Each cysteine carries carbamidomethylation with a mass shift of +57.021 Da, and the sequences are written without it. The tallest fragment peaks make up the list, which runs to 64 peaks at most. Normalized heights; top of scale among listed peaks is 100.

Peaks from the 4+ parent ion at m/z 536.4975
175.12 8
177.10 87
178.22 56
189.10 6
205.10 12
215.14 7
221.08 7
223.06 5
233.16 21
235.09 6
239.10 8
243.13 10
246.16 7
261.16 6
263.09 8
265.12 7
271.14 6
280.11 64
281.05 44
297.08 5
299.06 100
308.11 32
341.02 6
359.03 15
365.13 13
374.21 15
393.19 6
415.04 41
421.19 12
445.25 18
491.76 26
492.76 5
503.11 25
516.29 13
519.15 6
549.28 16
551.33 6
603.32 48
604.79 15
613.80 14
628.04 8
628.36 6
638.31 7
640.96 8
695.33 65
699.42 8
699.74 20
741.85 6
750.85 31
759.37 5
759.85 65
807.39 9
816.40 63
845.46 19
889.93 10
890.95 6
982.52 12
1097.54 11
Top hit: GFCFLEYEDHK(gg)SAAQAR
ID confidence: confident
Molecular formula: C93H135N27O30S; Mass error: +0.9 ppm; Bond coverage: 15 of 16; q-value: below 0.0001; Taxon: Homo sapiens; Residues whose order the peaks leave open: G1-F2
Fragment annotation: y1 = 175.12; y2 = 246.16; y3 = 374.21; y4 = 445.25; y5 = 516.29; y6 = 603.32; y7 = 845.46; y8 = 982.52; y8²⁺ = 491.76; y9 = 1097.54; y9²⁺ = 549.28; y10²⁺ = 613.80; y11²⁺ = 695.33; y12²⁺ = 759.85; y13²⁺ = 816.40; y14²⁺ = 889.93; b2 = 205.10; b3 = 365.13; y10-H2O²⁺ = 604.79; y12-H2O²⁺ = 750.85; y13-H2O²⁺ = 807.39; a2 = 177.10; LE-CO internal = 215.14; FL-CO internal = 233.16; LE internal = 243.13; FL internal = 261.16; FC-CO internal = 280.11; FC internal = 308.11; CFL internal = 421.19

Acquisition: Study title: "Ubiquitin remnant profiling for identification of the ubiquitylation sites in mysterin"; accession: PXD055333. Species: Homo sapiens. Experimental condition: strain: HEK293T; material: cells; genotype: mysterin RING finger mutant (H4014N) overexpression; extract: K-ε-GG ubiquitin remnant peptide enrichment. The proteins underwent trypsin digestion. Acquisition details: instrument Orbitrap Fusion Lumos, fragmentation HCD.